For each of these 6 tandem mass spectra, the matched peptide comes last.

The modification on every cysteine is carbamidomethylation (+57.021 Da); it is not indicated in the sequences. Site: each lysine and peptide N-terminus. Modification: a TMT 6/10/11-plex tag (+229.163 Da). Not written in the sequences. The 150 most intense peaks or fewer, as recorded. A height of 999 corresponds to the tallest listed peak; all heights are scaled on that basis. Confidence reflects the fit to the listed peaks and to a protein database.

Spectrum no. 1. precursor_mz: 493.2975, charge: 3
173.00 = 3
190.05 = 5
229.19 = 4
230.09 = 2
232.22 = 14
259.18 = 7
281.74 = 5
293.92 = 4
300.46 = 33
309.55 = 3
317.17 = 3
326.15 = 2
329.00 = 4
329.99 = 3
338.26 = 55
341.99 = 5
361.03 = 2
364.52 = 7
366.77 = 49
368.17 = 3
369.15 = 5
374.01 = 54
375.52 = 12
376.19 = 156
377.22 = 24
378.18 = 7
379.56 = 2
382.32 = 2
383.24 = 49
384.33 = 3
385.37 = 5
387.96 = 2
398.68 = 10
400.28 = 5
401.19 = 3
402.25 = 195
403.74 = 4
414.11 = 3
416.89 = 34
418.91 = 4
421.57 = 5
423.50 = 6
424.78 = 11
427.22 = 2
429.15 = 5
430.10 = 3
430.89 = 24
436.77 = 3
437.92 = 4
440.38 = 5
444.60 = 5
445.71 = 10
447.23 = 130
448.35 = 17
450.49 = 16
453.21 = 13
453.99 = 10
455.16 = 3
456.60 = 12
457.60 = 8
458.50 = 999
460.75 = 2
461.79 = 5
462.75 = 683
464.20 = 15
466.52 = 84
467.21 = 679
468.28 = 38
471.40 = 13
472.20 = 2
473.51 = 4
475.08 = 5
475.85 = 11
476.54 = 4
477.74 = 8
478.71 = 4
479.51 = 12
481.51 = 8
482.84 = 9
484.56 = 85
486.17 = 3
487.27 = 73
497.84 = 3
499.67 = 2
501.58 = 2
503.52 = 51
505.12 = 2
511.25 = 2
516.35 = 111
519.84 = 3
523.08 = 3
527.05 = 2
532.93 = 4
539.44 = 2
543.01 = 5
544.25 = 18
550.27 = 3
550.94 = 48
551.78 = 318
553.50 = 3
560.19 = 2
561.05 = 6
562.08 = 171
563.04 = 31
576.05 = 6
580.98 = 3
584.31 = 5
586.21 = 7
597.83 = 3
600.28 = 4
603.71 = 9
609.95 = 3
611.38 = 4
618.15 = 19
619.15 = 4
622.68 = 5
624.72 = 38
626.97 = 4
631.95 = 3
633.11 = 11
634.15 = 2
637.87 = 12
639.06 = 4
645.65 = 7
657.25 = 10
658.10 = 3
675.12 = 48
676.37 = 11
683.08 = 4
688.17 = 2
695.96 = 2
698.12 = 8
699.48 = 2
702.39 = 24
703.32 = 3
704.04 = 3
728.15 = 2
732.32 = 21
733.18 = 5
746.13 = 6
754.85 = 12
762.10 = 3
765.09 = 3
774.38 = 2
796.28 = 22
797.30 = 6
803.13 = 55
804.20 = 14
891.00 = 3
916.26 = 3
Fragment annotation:
m/z 376.19: y1
m/z 447.23: y2
m/z 562.08: y3
m/z 675.12: y4
m/z 338.26: y4++
m/z 732.32: b5
m/z 366.77: b5++
m/z 803.13: b6
m/z 402.25: b6++
m/z 458.50: b7++
m/z 516.35: b8++
m/z 551.78: b9++
m/z 377.22: y1 isotope
m/z 448.35: y2 isotope
m/z 563.04: y3 isotope
m/z 733.18: b5 isotope
m/z 804.20: b6 isotope
Call: GFAQVAIDAK, 90%
Calculated monoisotopic mass: 1476.8706 Da
Error: +0.0 ppm
Species: Mus musculus

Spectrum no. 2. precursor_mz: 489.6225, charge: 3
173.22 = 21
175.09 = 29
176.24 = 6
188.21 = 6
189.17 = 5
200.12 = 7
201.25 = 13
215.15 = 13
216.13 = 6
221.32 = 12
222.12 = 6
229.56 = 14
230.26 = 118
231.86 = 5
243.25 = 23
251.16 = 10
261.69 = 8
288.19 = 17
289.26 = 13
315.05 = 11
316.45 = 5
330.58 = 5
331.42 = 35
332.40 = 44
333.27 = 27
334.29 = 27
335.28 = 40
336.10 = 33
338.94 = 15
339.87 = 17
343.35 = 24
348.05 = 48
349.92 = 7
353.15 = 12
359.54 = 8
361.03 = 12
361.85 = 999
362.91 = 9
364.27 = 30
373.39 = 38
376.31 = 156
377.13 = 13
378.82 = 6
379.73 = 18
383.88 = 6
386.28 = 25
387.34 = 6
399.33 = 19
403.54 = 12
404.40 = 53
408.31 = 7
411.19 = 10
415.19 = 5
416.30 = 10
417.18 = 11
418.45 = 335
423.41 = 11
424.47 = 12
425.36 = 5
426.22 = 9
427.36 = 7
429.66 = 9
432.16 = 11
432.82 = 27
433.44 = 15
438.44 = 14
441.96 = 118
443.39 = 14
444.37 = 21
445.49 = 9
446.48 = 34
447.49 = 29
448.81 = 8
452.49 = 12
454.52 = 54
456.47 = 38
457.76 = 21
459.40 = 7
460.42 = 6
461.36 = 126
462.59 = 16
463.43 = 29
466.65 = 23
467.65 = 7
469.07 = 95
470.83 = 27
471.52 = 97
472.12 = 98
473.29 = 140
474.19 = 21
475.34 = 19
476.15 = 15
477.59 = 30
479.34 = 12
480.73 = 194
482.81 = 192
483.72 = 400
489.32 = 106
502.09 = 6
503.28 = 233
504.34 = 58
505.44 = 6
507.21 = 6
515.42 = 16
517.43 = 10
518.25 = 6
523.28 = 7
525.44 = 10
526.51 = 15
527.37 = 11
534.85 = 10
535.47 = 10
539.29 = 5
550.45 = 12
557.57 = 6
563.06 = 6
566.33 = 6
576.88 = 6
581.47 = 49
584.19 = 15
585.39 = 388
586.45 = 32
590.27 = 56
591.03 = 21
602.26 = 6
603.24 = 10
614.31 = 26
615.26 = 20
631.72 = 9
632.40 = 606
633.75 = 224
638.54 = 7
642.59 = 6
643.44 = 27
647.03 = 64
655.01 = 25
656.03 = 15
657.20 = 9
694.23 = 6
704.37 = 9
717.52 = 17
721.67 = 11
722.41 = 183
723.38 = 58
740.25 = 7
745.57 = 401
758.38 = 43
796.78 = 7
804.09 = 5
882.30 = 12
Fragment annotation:
m/z 175.09: y1
m/z 503.28: y4
m/z 632.40: y5
m/z 745.57: y6
m/z 373.39: y6++
m/z 441.96: y7++
m/z 343.35: b1
m/z 456.47: b2
m/z 585.39: b3
m/z 722.41: b4
m/z 361.85: b4++
m/z 418.45: b5++
m/z 482.81: b6++
m/z 647.03: b9++
m/z 614.31: y5-H2O
m/z 483.72: precursor-H2O+++
m/z 504.34: y4 isotope
m/z 586.45: b3 isotope
m/z 723.38: b4 isotope
Call: ILEHLESQLR, 99%
Calculated monoisotopic mass: 1465.8456 Da
Error: +0.1 ppm
Species: Mus musculus

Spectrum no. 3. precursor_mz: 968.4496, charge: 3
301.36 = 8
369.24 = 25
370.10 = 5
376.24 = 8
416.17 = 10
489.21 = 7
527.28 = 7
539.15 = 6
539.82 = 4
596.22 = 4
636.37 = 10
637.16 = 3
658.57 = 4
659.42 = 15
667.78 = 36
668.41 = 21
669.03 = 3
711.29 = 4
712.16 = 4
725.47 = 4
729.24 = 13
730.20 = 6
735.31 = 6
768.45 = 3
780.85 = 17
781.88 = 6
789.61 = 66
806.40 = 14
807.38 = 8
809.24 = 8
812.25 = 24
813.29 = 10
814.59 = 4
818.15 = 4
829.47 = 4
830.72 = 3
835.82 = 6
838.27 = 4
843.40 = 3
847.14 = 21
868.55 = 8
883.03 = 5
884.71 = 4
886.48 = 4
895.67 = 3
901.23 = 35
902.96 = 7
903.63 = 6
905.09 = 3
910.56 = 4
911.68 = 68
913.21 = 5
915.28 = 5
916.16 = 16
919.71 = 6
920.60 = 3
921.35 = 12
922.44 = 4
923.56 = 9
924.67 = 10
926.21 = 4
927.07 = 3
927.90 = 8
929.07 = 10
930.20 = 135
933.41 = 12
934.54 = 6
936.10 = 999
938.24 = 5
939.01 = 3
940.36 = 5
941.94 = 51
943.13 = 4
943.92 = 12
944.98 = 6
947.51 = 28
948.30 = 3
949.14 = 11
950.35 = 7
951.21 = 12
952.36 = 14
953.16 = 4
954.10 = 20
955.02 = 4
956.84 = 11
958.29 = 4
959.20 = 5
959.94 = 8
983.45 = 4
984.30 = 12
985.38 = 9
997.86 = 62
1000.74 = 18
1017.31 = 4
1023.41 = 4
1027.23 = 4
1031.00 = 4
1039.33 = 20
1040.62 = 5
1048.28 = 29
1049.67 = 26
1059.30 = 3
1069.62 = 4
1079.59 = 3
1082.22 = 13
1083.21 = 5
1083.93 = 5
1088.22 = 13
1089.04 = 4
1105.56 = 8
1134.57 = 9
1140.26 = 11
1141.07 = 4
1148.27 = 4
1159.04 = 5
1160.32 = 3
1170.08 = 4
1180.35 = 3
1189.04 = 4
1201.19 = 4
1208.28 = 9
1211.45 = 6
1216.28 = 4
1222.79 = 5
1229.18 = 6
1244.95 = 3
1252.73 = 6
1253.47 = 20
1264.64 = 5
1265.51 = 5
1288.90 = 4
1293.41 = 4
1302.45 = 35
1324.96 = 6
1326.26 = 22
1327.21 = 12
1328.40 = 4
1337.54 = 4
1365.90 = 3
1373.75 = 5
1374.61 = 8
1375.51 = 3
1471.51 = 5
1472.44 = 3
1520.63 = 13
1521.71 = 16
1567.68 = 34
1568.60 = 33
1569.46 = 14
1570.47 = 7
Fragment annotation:
m/z 667.78: y9++
m/z 847.14: y12++
m/z 911.68: y13++
m/z 997.86: y15++
m/z 1302.45: y20++
m/z 1326.26: b10
m/z 1049.67: b16++
m/z 1039.33: y16-H3PO4++
m/z 812.25: b6-H3PO4
m/z 936.10: precursor-H3PO4+++
m/z 813.29: b6-H3PO4 isotope
m/z 1327.21: b10 isotope
Call: APESDT[Phospho]GDEDQDQERDAVFLK, 85% or APES[Phospho]DTGDEDQDQERDAVFLK, 10%
These differ only in where the modification sits.
Calculated monoisotopic mass: 2902.3275 Da
Error: -0.2 ppm
Species: Mus musculus

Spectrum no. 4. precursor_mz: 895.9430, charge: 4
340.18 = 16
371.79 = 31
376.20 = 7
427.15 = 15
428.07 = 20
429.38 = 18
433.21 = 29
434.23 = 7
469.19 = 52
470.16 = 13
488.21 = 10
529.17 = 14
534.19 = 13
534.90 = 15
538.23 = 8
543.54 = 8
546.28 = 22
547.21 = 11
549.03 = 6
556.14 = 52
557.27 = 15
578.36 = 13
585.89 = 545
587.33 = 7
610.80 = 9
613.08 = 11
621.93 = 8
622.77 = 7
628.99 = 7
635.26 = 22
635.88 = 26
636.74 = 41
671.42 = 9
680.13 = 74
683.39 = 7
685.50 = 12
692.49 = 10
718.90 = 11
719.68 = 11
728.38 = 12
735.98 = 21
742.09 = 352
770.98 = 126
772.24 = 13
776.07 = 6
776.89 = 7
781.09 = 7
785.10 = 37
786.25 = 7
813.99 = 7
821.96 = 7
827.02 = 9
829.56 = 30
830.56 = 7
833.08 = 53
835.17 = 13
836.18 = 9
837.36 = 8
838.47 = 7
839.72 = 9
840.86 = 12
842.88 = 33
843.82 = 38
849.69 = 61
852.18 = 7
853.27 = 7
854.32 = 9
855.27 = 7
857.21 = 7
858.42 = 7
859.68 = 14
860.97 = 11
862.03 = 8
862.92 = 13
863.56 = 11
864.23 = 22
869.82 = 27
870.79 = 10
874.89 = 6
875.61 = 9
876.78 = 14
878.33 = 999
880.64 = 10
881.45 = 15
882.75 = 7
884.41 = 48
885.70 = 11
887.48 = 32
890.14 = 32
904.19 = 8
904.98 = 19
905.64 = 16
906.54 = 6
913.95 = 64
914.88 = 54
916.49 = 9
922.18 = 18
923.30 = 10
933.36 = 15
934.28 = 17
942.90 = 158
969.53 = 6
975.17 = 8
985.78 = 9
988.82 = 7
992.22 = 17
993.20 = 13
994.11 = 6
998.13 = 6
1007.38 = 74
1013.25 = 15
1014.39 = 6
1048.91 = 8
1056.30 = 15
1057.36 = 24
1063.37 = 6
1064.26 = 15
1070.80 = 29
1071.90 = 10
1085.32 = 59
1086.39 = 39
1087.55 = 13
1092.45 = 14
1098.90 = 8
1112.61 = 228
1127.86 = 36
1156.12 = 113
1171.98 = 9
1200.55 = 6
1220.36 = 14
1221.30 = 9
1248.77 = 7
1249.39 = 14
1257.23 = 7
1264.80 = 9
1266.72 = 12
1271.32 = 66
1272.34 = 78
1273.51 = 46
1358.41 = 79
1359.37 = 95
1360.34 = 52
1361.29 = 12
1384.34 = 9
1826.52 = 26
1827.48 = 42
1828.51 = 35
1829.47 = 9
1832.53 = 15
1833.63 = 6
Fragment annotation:
m/z 371.79: y4++
m/z 635.26: y9++
m/z 878.33: y13++
m/z 585.89: y13+++
m/z 942.90: y14++
m/z 1007.38: y15++
m/z 770.98: y18+++
m/z 1085.32: b7
m/z 1271.32: b8
m/z 1358.41: b9
m/z 1826.52: b13
m/z 913.95: b13++
m/z 1057.36: a7
m/z 742.09: y17+++ or y4
m/z 1086.39: b7 isotope
Call: GMCEQSYWSPLEEPPYQSPLDDPLRK, 99%
Calculated monoisotopic mass: 3579.7420 Da
Error: +0.3 ppm
Species: Mus musculus

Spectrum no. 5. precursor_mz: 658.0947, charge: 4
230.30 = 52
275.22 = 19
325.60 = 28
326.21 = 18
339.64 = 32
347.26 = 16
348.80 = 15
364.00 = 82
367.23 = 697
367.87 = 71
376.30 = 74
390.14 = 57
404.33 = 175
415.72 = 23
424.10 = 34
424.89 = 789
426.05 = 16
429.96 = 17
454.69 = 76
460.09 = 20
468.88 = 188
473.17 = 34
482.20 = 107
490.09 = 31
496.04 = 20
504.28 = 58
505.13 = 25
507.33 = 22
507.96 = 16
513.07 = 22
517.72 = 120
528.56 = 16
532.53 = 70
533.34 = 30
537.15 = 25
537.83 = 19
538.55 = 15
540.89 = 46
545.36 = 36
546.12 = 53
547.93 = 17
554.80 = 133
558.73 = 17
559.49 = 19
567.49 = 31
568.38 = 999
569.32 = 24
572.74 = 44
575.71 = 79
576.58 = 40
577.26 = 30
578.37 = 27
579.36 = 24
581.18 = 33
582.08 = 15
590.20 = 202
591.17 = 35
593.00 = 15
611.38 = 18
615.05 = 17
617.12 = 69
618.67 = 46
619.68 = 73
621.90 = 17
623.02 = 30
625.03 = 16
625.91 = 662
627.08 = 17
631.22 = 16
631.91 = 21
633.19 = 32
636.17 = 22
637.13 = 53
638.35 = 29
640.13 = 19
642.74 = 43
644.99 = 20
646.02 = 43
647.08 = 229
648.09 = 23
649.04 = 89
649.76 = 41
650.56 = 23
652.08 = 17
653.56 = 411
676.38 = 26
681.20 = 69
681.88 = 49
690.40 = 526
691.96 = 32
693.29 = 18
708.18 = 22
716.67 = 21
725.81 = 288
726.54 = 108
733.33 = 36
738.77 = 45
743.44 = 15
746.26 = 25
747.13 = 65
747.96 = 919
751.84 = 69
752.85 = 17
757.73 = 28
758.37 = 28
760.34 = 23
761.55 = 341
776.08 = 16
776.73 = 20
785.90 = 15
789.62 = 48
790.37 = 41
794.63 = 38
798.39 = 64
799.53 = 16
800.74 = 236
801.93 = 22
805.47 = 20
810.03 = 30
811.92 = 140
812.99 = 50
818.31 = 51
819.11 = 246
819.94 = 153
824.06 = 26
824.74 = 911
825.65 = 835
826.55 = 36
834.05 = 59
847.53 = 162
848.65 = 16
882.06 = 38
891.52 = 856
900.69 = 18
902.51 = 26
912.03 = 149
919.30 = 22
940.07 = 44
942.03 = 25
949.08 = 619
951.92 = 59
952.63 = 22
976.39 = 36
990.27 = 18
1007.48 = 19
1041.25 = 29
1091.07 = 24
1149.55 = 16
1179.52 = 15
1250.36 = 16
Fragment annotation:
m/z 376.30: y1
m/z 367.23: y2++
m/z 424.89: y3++
m/z 482.20: y4++
m/z 517.72: y5++
m/z 568.38: y6++
m/z 725.81: y9++
m/z 761.55: y10++
m/z 811.92: y11++
m/z 847.53: y12++
m/z 912.03: y13++
m/z 404.33: b4++
m/z 468.88: b5++
m/z 554.80: b7++
m/z 590.20: b8++
m/z 625.91: b9++
m/z 747.96: b11++
m/z 891.52: b14++
m/z 949.08: b15++
m/z 690.40: y8++ or b10++
m/z 653.56: precursor-H2O++++
Call: YREEEATAAEDTADDKK, 99%
Calculated monoisotopic mass: 2628.3487 Da
Error: +0.4 ppm
Species: Mus musculus

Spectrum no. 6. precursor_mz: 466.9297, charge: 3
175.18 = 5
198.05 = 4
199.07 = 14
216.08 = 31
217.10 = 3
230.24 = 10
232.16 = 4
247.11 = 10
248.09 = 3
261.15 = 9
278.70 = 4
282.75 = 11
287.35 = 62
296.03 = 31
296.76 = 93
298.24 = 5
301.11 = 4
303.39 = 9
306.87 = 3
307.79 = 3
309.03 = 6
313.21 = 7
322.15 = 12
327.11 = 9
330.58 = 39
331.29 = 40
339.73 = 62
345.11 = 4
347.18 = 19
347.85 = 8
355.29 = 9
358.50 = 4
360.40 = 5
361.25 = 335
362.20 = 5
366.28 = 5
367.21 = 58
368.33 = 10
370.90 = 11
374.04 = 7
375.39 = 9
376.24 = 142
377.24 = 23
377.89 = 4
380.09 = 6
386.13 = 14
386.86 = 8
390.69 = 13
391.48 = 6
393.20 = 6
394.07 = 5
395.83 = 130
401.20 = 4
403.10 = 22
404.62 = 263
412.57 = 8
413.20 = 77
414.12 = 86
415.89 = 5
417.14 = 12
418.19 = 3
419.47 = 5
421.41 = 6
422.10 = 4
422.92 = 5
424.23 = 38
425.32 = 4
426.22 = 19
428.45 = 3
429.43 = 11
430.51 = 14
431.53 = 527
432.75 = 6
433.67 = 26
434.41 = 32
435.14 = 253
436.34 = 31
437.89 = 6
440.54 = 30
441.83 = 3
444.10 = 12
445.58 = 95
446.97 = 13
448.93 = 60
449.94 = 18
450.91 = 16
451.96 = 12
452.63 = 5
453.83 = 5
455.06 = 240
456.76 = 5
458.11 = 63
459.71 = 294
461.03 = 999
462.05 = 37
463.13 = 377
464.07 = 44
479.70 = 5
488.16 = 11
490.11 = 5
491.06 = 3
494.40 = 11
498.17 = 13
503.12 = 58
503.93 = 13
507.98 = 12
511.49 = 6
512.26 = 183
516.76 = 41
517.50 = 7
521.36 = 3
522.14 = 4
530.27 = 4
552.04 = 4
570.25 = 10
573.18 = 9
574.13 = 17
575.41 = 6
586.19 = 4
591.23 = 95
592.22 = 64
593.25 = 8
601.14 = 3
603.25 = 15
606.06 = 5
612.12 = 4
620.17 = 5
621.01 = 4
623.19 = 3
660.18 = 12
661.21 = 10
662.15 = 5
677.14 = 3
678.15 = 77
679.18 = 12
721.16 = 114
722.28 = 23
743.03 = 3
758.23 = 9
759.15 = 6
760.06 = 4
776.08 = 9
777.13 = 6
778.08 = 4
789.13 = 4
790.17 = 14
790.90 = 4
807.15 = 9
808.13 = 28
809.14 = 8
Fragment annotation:
m/z 376.24: y1
m/z 463.13: y2
m/z 591.23: y3
m/z 678.15: y4
m/z 339.73: y4++
m/z 516.76: y8++
m/z 367.21: b1
m/z 424.23: b2
m/z 296.76: b4++
m/z 721.16: b5
m/z 361.25: b5++
m/z 512.26: b8++
m/z 459.71: b7-H2O++
m/z 395.83: b6-H2O++ or y5-NH3++
m/z 404.62: b6++ or y5++
m/z 461.03: precursor-H2O+++
m/z 368.33: b1 isotope
m/z 377.24: y1 isotope
m/z 425.32: b2 isotope
m/z 464.07: y2 isotope
m/z 679.18: y4 isotope
m/z 722.28: b5 isotope
Call: HGPAESQSK, 99%
Calculated monoisotopic mass: 1397.7669 Da
Error: +0.3 ppm
Species: Mus musculus

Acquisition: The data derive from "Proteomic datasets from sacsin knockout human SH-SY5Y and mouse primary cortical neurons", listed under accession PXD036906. Organism(s): Mus musculus. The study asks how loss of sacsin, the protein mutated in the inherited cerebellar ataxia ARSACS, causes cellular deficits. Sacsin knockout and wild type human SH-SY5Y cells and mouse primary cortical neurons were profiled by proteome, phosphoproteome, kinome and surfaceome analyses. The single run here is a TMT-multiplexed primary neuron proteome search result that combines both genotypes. Proteolytic enzyme: trypsin. MS2 fragmentation method: CID. Expect fragment mass errors of up to 0.5 m/z.